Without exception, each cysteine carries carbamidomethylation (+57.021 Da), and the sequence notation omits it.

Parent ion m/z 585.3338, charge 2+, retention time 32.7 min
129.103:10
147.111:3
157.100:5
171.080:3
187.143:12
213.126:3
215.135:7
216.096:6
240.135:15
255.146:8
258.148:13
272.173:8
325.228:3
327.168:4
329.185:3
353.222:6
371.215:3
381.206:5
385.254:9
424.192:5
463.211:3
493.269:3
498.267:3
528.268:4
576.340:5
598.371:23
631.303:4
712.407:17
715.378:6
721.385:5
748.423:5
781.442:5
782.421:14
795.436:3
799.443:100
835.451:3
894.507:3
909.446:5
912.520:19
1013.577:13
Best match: GVTISNGGVLPR
Confidence: 99%
Competing matches: none found
PTMs: none
Formula: C50H88N16O16
Calculated mass: 1168.6564 Da
Error: -2.9 ppm
Matched intensity: 73%
Bond coverage: 7 of 11
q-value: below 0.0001
Measured neutral mass: 1168.653 Da
Peaks accounted for: y8 = 799.443, y6 = 598.371, y9 = 912.520, y7 = 712.407, b3-H2O = 240.135, y8-NH3 = 782.421, b3 = 258.148, y10 = 1013.577, a2 = 129.103, y3 = 385.254, y2-NH3 = 255.146, y2 = 272.173, b4-H2O = 353.222, p-H2O^2 = 576.340, b2 = 157.100, y8-H2O = 781.442, y9-H2O = 894.507

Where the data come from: This one is from Cyprinus carpio. The sample: material: skin mucus; treatment: non-exposed control; group: non-exposed control. Proteins were cut into peptides with trypsin. The mass spectrometer was TripleTOF 5600.